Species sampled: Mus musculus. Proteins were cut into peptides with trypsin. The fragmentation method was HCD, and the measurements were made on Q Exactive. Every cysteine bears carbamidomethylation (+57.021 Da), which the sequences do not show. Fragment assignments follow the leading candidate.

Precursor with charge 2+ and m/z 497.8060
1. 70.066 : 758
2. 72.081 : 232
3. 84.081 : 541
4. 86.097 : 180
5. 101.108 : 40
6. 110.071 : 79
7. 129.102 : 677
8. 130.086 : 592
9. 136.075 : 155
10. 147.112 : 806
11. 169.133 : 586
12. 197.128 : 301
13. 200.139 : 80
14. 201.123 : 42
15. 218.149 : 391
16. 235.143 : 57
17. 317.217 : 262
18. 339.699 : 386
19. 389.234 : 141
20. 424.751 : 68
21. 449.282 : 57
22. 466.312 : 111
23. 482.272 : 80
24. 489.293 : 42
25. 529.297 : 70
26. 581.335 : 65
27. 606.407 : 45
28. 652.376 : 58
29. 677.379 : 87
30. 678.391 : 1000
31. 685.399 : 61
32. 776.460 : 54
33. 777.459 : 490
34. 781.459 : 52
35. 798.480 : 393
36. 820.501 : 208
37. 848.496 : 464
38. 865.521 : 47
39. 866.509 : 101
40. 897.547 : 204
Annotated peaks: 147.112 [y1 +K], 218.149 [y2 +A], 317.217 [y3 +V], 529.297 [y5 +PD], 685.399 [y6 +R], 798.480 [y7 +I], 897.547 [y8 +V], 449.282 [y8++], 197.128 [b2 +PV], 466.312 [b4 +IR], 678.391 [b6 +PD], 339.699 [b6++], 777.459 [b7 +V], 389.234 [b7++], 848.496 [b8 +A], 424.751 [b8++], 129.102 [y1-H2O], 130.086 [y1-NH3], 200.139 [y2-H2O], 201.123 [y2-NH3], 781.459 [y7-NH3], 169.133 [a2], 820.501 [a8], 489.293 [p-NH3++], 482.272 [internal-IRPD], 70.066 [imm(P)], 72.081 [imm(V)], 84.081 [imm(K-NH3)], 86.097 [imm(L/I)], 101.108 [imm(K)]
First choice: PVIRPDVAK - confident
Modified residues: none
Error: +0.3 ppm
Explained intensity: 93%
Bonds covered: 7 of 8
Organism: Mus musculus
Cleavage: one end was not made by the enzyme
Order not fixed by the main ion series: P5-D6